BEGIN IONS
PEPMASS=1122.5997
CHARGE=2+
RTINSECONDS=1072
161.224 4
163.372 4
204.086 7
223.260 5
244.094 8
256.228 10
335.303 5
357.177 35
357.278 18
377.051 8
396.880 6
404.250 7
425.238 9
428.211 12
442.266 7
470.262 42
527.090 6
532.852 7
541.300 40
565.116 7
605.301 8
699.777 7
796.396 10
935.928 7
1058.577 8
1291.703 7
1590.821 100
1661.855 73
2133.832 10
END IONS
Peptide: GGEILIAPSDAFLELISHYAK (prob. 0.90)
PTMs: none; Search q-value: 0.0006; Neutral mass: 2243.185 Da; Order not shown by the fragments: G1-E3, P8-D10, A11-I16, S17-K21
Annotated peaks: 605.301 y5; 1291.703 y11; 1590.821 y14; 1661.855 y15; 244.094 b3; 357.177 b4; 470.262 b5; 442.266 a5

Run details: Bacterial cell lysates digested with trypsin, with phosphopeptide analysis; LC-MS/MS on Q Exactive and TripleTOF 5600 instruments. Digestion protease: trypsin.